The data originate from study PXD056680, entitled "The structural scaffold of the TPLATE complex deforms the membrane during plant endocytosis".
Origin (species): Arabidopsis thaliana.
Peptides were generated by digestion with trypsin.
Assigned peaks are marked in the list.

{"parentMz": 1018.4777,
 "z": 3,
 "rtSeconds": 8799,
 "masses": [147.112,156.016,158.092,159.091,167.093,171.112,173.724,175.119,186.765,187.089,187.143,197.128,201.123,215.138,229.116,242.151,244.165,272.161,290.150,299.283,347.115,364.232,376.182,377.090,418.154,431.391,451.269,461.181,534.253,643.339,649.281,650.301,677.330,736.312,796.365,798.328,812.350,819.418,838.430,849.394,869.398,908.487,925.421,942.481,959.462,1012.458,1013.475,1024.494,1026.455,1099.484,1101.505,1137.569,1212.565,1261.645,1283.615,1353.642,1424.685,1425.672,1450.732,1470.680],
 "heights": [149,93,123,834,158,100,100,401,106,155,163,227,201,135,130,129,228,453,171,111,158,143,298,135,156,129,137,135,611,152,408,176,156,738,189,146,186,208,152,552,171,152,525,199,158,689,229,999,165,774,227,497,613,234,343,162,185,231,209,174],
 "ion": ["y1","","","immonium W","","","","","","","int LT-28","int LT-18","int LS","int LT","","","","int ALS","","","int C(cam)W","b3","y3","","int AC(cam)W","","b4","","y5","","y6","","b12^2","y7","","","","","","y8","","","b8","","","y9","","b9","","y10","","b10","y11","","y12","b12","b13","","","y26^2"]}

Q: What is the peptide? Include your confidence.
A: LIHSTDEEVLTDAC(cam)WALSYLSDGTNDK, probability 0.99